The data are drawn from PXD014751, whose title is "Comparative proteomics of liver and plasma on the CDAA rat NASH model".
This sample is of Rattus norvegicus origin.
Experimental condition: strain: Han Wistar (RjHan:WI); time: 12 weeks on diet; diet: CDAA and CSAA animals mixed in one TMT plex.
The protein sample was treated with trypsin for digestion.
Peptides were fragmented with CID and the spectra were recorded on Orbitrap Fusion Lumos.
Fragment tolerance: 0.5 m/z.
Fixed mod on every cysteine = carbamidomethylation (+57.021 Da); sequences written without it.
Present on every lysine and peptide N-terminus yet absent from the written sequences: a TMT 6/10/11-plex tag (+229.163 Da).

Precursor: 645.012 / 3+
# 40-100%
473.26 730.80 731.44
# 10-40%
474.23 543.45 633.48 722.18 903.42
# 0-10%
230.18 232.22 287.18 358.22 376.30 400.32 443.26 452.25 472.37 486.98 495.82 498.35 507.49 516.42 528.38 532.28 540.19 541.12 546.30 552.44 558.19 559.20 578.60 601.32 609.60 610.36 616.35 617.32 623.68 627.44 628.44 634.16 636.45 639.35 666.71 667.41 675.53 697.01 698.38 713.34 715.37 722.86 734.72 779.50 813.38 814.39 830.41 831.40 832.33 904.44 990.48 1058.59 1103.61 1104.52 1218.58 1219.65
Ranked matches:
1. SGLEDTASLDNQPK - confident
Modified residues: only the fixed ones
Calculated mass: 1932.0206 Da
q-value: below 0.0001
Source protein: Melanoma inhibitory activity protein 2 (Mia2, A0A8I5ZSK4)
Taxon: Rattus norvegicus
Neutral mass: 1932.014 Da
Stretches of unproven order: S1-E4, D5-T6
Peak identities: 473.26 y2; 730.80 b12 2+; 543.45 b9-H2O 2+; 474.23 y2 isotope; 722.18 b12-H2O 2+ or b12-NH3 2+; 903.42 b7; 639.35 prec-H2O 3+; 1103.61 b9; 601.32 y3; 904.44 b7 isotope; 830.41 y5; 990.48 b8; 376.30 y1; 813.38 y5-NH3; 495.82 b8 2+; 616.35 b4; 1104.52 b9 isotope; 452.25 b7 2+; 1218.58 b10; 1219.65 b10 isotope; 713.34 b5-H2O; 715.37 y4; 698.38 y4-NH3; 832.33 b6; 831.40 y5 isotope